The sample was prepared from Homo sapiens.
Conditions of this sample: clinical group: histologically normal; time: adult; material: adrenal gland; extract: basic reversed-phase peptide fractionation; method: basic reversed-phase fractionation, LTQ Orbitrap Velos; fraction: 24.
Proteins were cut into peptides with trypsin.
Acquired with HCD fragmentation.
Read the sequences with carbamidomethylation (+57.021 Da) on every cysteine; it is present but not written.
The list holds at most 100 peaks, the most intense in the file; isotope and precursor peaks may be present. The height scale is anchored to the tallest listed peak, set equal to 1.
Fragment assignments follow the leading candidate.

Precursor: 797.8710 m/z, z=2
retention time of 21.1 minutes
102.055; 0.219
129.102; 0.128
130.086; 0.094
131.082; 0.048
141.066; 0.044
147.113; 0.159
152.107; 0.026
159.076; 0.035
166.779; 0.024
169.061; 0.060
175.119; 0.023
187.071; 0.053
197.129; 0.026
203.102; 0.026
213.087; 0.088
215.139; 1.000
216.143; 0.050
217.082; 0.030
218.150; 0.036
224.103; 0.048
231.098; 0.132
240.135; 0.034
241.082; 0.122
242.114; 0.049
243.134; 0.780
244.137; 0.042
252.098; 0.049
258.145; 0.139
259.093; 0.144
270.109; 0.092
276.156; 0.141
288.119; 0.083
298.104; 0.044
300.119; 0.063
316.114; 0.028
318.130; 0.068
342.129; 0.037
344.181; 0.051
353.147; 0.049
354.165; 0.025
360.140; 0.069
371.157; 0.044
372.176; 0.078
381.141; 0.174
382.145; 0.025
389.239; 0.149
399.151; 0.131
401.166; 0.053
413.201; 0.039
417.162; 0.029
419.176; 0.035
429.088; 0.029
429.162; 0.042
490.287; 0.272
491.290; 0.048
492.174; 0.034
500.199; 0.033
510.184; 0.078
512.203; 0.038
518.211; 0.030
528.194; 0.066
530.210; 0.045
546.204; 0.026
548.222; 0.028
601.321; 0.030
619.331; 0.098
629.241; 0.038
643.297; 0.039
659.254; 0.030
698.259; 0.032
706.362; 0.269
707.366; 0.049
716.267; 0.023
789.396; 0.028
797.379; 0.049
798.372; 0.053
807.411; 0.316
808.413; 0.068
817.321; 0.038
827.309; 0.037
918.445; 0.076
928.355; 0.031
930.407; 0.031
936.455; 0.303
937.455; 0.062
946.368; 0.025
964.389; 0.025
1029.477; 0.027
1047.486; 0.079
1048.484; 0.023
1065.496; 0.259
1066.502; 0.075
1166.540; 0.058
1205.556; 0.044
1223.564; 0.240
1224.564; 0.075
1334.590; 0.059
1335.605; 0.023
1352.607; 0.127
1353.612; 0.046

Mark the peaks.
y1 +K 147.113; y2 +E 276.156; y3 +L 389.239; y4 +T 490.287; y5 +E 619.331; y6 +S 706.362; y7 +T 807.411; y8 +E 936.455; y9 +E 1065.496; y10 +T 1166.540; y11 +G 1223.564; y12 +E 1352.607; b2 +LE 243.134; b3 +E 372.176; y1-18 129.102; y1-17 130.086; y2-18 258.145; y5-18 601.321; y7-18 789.396; y8-18 918.445; y9-18 1047.486; y11-18 1205.556; y12-18 1334.590; b3-18 354.165; a2 215.139; a3 344.181; internal GT-28 131.082; internal GT-18 141.066; internal GT 159.076; internal EG-18 169.061; internal EG 187.071; internal TE-28 203.102; internal TE-18 213.087; internal SE 217.082; internal TE 231.098; internal EE-18 241.082; internal EE 259.093; internal EGT-18 270.109; internal EGT 288.119; internal EEG-18 298.104; internal ETS-18 300.119; internal EEG 316.114; internal ETS 318.130; internal TEE-18 342.129; internal TEE 360.140; internal EEGT 417.162; internal TSET 419.176; imm(E) 102.055; a2 M+1 216.143; b2 M+1 244.137; y4 M+1 491.290; y6 M+1 707.366; y7 M+1 808.413; y8 M+1 937.455; y9-18 M+1 1048.484; y9 M+1 1066.502; y11 M+1 1224.564; y12-18 M+1 1335.605; y12 M+1 1353.612

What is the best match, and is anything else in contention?
1. LEEGTEETSETLEK: confident, 99%

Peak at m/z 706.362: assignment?
m/z 706.362 is identified as y6, representing the last 6 residues (SETLEK), charge 1+.

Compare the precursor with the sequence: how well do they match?
The expected m/z is 797.8701, making the error +1.1 ppm.

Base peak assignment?
m/z 215.139 is labelled a2, which refers to the first 2 residues (LE), charge 1+, minus CO.